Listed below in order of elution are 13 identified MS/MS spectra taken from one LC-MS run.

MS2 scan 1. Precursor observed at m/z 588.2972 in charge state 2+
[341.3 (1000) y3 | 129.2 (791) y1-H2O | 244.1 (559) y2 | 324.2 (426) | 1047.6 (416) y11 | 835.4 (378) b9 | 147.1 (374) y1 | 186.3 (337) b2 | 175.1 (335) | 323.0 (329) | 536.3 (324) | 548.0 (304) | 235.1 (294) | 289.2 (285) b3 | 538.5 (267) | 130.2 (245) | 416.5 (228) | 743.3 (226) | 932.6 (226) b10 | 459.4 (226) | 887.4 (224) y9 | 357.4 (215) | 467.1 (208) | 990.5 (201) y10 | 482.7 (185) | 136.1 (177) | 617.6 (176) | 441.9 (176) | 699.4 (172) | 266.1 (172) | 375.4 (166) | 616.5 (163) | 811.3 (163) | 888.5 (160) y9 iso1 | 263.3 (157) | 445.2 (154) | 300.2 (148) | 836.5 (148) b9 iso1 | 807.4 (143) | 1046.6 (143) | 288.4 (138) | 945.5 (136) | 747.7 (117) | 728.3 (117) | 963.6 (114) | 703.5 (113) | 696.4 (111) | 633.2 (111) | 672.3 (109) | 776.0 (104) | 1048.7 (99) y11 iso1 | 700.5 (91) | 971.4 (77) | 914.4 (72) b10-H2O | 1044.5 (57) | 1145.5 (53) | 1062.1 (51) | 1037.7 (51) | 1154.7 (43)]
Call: KGCPGSTGFPPK (fairly high)
Taxon: Homo sapiens

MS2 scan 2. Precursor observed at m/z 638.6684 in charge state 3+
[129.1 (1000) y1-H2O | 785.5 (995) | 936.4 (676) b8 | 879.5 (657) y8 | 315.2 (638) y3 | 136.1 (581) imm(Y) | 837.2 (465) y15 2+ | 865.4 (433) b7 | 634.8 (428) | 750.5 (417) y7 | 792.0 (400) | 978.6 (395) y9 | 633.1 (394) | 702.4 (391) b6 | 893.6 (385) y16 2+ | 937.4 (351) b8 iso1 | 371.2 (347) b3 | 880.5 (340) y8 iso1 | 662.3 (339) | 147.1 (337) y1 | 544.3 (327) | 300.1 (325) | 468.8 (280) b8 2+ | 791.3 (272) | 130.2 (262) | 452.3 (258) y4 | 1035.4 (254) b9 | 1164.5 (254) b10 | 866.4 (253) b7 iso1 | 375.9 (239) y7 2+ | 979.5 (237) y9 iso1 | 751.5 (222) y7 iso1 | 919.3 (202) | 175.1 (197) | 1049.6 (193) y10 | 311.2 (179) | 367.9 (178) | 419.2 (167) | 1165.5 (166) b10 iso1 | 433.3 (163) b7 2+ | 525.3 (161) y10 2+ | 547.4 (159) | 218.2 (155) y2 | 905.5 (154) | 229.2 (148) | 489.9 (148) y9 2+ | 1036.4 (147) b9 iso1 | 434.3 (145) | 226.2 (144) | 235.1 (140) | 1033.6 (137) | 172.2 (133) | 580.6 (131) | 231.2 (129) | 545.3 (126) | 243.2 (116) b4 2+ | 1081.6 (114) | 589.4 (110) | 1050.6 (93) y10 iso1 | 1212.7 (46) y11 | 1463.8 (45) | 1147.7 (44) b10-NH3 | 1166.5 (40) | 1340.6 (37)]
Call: KLENCNYAVELGKHPAK (fairly high)
Taxon: Homo sapiens

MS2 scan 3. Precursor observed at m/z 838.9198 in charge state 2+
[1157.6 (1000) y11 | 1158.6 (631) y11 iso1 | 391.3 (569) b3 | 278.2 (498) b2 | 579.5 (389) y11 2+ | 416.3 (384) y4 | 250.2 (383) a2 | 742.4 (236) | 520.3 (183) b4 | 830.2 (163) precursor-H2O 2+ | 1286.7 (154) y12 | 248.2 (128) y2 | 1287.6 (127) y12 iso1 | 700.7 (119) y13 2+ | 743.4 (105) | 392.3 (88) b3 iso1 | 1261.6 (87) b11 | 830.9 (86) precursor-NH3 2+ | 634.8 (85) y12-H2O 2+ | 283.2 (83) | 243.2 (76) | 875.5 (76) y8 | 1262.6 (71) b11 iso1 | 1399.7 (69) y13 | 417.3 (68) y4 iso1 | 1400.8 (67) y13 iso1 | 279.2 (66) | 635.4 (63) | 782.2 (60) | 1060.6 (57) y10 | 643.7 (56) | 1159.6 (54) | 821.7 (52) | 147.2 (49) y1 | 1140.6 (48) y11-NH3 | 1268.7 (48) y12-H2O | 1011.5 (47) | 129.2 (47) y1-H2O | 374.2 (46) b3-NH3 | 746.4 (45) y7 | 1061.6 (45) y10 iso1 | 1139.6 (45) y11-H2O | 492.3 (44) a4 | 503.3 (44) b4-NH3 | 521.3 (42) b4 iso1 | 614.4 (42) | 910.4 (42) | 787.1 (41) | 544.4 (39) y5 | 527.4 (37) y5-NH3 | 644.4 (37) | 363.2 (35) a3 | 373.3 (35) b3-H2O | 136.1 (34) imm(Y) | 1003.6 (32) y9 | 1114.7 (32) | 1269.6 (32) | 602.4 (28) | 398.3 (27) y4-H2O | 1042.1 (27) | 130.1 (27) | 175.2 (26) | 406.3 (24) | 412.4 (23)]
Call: NYLEPGKECVQPATK (fairly high)
Taxon: Homo sapiens

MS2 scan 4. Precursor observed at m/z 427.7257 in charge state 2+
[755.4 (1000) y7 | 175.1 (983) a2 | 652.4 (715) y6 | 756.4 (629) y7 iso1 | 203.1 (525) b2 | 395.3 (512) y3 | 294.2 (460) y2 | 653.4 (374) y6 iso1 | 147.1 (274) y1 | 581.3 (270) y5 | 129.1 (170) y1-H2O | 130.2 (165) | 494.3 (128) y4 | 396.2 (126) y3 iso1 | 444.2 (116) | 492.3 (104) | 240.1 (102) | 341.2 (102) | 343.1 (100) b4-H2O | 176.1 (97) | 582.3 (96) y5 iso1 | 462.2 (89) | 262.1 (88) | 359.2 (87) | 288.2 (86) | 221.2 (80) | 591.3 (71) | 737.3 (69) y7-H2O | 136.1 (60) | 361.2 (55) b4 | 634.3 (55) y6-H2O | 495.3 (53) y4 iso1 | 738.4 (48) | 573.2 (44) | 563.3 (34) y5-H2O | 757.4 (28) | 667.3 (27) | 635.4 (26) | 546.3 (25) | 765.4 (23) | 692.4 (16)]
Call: VCASVTFK (fairly high)
Taxon: Homo sapiens

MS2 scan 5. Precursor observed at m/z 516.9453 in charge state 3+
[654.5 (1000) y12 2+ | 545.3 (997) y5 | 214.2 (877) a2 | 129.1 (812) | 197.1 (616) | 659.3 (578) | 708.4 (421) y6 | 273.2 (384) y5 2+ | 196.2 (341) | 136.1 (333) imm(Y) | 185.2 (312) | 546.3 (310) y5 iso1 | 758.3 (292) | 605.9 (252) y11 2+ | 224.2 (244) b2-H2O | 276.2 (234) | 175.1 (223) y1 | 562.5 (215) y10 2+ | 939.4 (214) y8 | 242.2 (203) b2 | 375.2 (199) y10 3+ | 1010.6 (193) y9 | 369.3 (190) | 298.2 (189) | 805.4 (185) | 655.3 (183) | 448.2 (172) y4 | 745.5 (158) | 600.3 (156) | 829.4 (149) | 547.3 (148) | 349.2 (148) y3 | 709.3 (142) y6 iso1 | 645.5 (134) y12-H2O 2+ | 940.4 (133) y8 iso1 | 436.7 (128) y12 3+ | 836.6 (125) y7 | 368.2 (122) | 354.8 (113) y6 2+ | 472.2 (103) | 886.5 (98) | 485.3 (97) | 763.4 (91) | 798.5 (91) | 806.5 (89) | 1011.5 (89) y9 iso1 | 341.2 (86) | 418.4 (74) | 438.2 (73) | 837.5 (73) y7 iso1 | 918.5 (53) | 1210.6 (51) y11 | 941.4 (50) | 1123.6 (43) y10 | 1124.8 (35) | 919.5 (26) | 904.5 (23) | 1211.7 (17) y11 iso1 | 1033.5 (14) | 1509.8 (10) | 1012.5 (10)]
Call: QLPSLACKYPVSSR (fairly high)
Taxon: Homo sapiens

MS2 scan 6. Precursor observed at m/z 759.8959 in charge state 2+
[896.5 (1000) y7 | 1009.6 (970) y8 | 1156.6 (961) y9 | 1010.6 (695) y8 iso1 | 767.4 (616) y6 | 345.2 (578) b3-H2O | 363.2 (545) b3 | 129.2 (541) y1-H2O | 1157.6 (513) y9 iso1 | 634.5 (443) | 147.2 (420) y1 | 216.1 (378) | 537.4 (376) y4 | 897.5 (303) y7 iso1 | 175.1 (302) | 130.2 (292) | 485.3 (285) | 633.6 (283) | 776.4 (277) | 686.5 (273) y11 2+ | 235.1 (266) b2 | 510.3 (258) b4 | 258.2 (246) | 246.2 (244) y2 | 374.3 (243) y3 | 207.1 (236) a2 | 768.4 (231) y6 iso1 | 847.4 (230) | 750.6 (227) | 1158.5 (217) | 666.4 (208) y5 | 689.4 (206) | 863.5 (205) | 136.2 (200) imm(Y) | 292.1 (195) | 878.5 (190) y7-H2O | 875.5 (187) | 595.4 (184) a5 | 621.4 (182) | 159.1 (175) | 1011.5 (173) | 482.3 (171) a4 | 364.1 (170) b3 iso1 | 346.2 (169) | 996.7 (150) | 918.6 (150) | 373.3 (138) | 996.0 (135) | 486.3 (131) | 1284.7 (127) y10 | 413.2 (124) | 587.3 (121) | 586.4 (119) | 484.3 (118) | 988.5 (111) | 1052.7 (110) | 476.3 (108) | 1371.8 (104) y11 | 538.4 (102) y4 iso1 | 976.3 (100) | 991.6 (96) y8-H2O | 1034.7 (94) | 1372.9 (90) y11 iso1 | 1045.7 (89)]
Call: FSQFLETEYKVK (high)
Modified residues: none; Chemical formula: C72H107N15O21; Theoretical neutral mass: 1517.7766 Da; Error: +0.4 ppm; Backbone bonds with an ion: 11 of 11; Taxon: Homo sapiens

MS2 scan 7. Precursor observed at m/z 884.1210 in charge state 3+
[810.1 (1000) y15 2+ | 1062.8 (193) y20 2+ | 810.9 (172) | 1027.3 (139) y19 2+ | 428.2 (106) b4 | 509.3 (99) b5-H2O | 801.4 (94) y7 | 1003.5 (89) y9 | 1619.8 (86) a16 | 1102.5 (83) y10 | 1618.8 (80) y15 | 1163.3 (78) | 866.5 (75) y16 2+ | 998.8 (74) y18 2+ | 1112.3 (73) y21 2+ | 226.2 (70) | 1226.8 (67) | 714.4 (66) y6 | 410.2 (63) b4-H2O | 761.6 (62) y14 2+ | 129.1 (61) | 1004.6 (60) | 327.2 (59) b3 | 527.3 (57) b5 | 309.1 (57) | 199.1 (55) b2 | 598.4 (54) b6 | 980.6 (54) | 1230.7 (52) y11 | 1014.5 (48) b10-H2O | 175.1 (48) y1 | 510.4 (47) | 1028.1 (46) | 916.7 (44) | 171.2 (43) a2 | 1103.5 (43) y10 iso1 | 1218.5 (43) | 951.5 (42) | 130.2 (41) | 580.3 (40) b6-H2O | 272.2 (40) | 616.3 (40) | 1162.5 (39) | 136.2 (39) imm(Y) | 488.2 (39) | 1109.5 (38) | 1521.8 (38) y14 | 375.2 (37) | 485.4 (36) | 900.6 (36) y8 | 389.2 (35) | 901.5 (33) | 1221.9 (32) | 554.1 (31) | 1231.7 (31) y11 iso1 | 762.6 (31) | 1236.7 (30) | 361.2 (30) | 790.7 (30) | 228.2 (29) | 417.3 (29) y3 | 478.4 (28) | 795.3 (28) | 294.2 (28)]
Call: TPQTVAGYTIPPGHQVCVSPTVNQR (fairly high)
Taxon: Homo sapiens

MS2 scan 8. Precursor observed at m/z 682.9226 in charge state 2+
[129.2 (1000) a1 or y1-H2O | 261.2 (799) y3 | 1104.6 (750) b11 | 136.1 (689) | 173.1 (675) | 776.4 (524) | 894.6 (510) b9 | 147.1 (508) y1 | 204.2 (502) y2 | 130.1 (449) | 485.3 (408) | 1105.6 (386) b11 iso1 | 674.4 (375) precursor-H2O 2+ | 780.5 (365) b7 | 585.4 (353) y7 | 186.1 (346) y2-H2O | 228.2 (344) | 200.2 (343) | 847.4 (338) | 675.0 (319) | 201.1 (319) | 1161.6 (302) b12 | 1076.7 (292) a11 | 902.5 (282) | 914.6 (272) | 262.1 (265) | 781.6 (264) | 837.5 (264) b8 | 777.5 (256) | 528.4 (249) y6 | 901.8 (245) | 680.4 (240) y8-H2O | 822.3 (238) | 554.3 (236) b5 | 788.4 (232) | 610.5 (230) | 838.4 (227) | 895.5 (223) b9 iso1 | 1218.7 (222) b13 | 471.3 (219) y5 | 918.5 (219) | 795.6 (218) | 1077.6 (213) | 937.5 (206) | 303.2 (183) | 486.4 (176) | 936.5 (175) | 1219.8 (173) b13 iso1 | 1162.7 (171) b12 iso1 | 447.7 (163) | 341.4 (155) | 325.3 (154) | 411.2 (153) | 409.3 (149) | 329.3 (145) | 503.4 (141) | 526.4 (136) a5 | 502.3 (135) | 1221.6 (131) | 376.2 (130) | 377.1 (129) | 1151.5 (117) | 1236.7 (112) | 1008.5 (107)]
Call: RLGINLLGGPLGGK (high)
Modified residues: none; Chemical formula: C61H109N19O16; Theoretical neutral mass: 1363.8300 Da; Error: +0.5 ppm; Backbone bonds with an ion: 7 of 13; Taxon: Homo sapiens

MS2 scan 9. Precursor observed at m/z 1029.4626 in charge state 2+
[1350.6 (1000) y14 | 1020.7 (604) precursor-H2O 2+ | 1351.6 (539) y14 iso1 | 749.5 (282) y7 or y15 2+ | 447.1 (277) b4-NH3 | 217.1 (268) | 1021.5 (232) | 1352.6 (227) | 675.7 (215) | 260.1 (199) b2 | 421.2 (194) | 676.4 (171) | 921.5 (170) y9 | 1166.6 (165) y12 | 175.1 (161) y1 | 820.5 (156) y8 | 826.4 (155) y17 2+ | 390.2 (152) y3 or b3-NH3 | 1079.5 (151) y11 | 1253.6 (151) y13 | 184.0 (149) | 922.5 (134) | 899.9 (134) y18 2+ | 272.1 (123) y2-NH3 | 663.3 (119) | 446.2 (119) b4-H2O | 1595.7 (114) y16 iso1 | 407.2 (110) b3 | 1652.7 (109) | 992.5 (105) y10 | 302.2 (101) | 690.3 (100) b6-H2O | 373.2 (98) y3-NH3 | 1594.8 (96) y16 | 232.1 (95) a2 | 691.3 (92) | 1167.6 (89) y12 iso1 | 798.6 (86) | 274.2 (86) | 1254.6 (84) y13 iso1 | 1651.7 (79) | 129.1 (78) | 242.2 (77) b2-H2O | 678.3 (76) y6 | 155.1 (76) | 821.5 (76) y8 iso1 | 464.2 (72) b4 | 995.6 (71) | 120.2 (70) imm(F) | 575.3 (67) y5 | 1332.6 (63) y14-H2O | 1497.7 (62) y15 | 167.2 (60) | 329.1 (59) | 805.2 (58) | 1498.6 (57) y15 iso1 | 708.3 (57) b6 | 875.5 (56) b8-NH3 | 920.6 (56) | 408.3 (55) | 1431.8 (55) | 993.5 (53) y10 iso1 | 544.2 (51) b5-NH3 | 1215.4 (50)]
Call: QMFGPFPSSSATAACNATNR (fairly high)
Taxon: Homo sapiens

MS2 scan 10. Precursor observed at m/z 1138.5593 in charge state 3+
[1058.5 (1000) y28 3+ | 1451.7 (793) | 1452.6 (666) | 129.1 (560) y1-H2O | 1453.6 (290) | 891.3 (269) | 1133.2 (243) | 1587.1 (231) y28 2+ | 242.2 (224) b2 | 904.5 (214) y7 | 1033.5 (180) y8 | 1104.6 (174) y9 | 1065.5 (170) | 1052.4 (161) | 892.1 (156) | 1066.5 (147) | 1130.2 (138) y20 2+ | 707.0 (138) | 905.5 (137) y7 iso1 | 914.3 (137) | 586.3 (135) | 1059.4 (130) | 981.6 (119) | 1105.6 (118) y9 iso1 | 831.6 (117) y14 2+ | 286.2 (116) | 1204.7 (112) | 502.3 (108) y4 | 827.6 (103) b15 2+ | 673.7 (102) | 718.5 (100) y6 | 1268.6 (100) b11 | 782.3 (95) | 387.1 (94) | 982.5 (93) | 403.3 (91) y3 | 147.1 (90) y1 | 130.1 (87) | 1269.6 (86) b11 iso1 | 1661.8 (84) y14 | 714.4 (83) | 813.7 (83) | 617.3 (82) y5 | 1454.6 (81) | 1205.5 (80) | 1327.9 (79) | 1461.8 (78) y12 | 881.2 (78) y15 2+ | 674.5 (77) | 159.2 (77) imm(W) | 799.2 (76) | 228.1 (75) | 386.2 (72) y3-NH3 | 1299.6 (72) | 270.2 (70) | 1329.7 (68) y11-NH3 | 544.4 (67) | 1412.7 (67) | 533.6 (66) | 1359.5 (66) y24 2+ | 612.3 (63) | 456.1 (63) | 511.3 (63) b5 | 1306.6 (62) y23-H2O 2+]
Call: LKPGDWSQQDIGTNLVEADNQAEWTDVQKK (high)
Modified residues: none; Chemical formula: C148H229N41O52; Theoretical neutral mass: 3412.6535 Da; Error: +0.7 ppm; Backbone bonds with an ion: 16 of 29; Taxon: Homo sapiens

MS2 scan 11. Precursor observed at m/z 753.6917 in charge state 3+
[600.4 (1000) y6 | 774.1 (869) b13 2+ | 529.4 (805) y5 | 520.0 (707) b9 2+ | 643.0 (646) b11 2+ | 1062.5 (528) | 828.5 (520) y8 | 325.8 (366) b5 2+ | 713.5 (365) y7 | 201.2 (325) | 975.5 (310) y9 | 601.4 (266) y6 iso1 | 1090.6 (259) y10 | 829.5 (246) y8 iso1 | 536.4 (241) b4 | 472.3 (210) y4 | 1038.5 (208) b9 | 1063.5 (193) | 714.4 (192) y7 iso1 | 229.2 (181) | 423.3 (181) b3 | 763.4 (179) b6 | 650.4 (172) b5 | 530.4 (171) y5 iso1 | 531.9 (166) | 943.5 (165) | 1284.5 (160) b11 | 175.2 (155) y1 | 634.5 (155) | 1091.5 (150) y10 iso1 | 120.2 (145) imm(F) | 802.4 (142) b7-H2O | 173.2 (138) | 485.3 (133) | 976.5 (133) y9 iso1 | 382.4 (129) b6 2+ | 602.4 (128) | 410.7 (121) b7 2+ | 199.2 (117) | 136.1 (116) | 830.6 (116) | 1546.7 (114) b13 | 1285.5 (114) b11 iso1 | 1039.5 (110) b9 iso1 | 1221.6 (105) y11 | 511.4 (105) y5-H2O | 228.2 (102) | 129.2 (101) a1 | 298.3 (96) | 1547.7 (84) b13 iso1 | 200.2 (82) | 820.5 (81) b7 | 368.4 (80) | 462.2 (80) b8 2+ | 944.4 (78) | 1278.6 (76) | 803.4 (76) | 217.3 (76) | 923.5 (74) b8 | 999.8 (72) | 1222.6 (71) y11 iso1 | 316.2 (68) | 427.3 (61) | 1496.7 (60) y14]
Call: REHINLGCDMDFDIAGPSIR (fairly high)
Taxon: Homo sapiens

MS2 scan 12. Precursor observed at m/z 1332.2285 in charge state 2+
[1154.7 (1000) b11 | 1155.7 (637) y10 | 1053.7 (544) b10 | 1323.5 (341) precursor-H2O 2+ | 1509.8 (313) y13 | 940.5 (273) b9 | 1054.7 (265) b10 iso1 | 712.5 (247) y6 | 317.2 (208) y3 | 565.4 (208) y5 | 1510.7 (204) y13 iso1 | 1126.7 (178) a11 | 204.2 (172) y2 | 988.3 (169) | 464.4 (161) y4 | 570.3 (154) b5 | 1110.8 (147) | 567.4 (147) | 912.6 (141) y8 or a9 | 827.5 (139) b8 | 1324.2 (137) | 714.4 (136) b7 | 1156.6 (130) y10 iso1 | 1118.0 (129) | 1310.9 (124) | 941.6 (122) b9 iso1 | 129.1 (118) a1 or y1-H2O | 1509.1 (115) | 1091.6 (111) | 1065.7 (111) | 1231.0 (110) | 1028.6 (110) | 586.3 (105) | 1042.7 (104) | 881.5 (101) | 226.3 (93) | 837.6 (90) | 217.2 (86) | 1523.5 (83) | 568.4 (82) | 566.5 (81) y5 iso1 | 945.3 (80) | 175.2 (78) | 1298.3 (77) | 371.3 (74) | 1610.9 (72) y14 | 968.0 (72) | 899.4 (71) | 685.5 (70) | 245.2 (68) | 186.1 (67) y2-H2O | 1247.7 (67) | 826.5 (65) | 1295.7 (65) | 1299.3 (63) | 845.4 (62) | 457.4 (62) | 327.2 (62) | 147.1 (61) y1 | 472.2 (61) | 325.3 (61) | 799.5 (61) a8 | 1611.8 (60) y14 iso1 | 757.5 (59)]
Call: RVTNVGSLLLTPQENESLFTFLGK (high)
Modified residues: none; Chemical formula: C120H195N31O37; Theoretical neutral mass: 2662.4330 Da; Error: +3.5 ppm; Backbone bonds with an ion: 13 of 23; Taxon: Homo sapiens

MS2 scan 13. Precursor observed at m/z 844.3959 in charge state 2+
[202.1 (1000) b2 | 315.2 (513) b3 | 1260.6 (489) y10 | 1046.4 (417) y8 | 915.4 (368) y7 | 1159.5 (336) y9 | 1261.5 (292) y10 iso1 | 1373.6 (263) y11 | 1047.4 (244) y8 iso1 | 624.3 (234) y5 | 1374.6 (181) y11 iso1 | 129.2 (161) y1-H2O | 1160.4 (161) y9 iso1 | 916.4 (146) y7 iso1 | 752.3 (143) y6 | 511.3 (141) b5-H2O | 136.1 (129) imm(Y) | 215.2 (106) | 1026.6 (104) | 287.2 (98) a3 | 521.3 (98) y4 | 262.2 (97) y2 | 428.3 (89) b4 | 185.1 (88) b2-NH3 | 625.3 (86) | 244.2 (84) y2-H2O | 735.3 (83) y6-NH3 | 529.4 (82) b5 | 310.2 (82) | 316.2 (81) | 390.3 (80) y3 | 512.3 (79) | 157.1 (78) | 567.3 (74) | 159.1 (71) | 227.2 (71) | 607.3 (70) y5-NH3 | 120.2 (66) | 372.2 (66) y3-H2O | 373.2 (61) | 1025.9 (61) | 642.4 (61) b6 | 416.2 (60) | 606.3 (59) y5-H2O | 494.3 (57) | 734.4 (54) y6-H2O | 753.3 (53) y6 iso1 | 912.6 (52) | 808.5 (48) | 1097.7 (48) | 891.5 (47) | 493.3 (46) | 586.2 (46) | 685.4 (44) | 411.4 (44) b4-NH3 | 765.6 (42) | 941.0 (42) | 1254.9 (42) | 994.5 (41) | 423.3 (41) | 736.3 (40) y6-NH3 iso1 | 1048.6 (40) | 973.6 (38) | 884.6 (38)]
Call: SNILTLMYQCMQDK (fairly high)
Taxon: Homo sapiens

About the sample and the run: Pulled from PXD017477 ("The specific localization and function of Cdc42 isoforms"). Material from Homo sapiens was analysed. GFP-Trap pull-down from transfected HEK cell lysates, on-bead trypsin/LysC digestion, C18 StageTip desalting; nanoLC C18 50 cm, 100 min gradient, Orbitrap Fusion with HCD and ion-trap MS/MS; Sequest HT/Proteome Discoverer search results (.msf). Conditions of this sample: strain: HEK; material: cell lysate; extract: GFP-Trap immunoprecipitation, on-bead trypsin/LysC digest; time: 2 days after transfection. Enzyme used for proteolysis: trypsin. Spectra from Orbitrap Fusion, fragmentation method HCD. Expect fragment mass errors of up to 0.5 m/z.